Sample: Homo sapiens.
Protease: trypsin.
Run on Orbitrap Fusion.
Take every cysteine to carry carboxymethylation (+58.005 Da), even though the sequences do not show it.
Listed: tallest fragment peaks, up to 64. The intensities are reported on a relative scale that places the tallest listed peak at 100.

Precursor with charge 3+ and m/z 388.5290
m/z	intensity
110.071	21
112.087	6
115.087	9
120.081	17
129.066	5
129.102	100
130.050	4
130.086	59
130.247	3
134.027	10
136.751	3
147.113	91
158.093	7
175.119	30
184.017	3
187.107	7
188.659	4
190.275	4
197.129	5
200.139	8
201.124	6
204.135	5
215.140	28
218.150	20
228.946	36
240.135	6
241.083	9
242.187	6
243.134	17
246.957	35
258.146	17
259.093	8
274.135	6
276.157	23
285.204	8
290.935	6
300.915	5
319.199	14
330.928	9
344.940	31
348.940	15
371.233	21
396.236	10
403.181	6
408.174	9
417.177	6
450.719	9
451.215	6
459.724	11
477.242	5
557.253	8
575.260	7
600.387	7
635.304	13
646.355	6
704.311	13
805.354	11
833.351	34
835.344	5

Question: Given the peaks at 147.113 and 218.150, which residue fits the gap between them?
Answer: For a gap of 71.037, the match is alanine (A), with residue mass 71.037.

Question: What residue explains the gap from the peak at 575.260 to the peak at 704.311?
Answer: Delta = 129.051; match: glutamate (E) (residue mass 129.043).

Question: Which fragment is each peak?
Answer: 112.09: Imm-R-NH3, 129.10: y1-H2O+, 130.09: y1-NH3+, 147.11: y1+, 200.14: y2-H2O+, 201.12: y2-NH3+, 218.15: y2+, 285.20: b2+, 408.17: b6-H2O++, 417.18: b6++, 557.25: b4-H2O+, 575.26: b4+, 704.31: b5+, 805.35: a6+, 833.35: b6+

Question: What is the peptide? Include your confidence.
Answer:
- RKCEEEIAK (confidence 99%)

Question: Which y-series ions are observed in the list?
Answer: y1 and y2.